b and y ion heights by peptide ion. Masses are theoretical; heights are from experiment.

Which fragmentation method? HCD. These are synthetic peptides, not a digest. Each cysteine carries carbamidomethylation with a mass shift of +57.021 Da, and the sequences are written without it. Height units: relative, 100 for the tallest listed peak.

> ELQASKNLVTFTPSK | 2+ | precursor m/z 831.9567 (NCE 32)
147.113(11) [y1]
234.145(14) [y2]
243.134(5) [b2]
331.198(100) [y3]
371.193(15) [b3]
432.245(21) [y4]
442.230(5) [b4]
529.262(5) [b5]
567.830(1) [y10²⁺]
579.314(8) [y5]
646.864(2) [y12²⁺]
666.862(1) [b12²⁺]
680.361(26) [y6]
710.893(16) [y13²⁺]
767.435(10) [y14²⁺]
771.400(5) [b7]
779.430(11) [y7]
884.484(6) [b8]
892.514(12) [y8]
983.552(6) [b9]
1006.557(17) [y9]
1084.600(3) [b10]
1134.652(11) [y10]
1221.684(20) [y11]
1292.721(20) [y12]
1332.716(7) [b12]

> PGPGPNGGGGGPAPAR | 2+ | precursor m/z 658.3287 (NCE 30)
155.081(7) [b2]
175.119(4) [y1]
246.156(1) [y2]
252.134(1) [b3]
309.156(10) [b4]
343.209(6) [y3]
455.728(1) [y11²⁺]
504.254(14) [y12²⁺]
511.299(2) [y5]
520.251(3) [b6]
532.765(8) [y13²⁺]
568.320(2) [y6]
581.292(100) [y14²⁺]
609.802(38) [y15²⁺]
625.342(3) [y7]
682.363(5) [y8]
739.385(6) [y9]
748.337(1) [b10]
796.406(13) [y10]
805.359(1) [b11]
910.449(3) [y11]
973.449(3) [b13]
1007.502(12) [y12]
1064.523(8) [y13]
1141.538(1) [b15]
1161.576(2) [y14]
1218.597(2) [y15]

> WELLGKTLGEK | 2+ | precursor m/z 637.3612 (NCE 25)
147.113(13) [y1]
316.129(96) [b2]
333.177(9) [y3]
429.213(54) [b3]
446.261(3) [y4]
479.800(69) [y9²⁺]
542.297(15) [b4]
544.322(22) [y10²⁺]
547.309(15) [y5]
599.319(2) [b5]
675.404(7) [y6]
727.414(3) [b6]
732.425(91) [y7]
828.461(3) [b7]
845.509(70) [y8]
941.545(2) [b8]
958.593(100) [y9]
998.567(3) [b9]
1087.636(15) [y10]
1127.609(11) [b10]